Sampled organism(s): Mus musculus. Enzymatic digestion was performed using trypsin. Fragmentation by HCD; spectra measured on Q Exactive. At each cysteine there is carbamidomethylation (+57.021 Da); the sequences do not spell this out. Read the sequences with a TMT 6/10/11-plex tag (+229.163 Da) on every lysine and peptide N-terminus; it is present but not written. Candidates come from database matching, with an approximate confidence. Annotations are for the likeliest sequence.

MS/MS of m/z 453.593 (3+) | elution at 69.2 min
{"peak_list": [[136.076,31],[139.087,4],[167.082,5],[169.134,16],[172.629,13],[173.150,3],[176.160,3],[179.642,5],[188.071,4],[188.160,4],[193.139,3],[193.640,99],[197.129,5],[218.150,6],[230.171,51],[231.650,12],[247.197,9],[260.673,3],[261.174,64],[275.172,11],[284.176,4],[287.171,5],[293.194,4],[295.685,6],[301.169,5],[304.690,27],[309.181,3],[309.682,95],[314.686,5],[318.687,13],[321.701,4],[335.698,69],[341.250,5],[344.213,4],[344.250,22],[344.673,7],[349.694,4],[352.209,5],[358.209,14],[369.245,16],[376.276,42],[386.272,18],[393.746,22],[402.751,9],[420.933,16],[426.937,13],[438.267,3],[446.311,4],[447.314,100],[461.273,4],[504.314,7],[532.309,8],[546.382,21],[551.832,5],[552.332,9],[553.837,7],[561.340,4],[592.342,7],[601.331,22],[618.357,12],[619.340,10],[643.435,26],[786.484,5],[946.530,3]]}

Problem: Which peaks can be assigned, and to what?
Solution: [(136.076, "imm Y"), (169.134, "int. PV-CO"), (193.640, "b1++"), (197.129, "int. PV"), (230.171, "intact tag"), (275.172, "b2++"), (309.682, "b3-H3PO4++"), (358.209, "b4-H3PO4++"), (376.276, "y1"), (386.272, "b1"), (420.933, "parent-H3PO4+++"), (438.267, "y6-H3PO4++"), (447.314, "y2"), (532.309, "b2-NH3"), (546.382, "y3"), (618.357, "b3-H3PO4"), (643.435, "y4")]

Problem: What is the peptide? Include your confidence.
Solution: RYS[Phospho]PVAK
Probability correct: 99%

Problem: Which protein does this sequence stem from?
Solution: Disks large homolog 4 (Dlg4, Q62108), residues 293 to 299.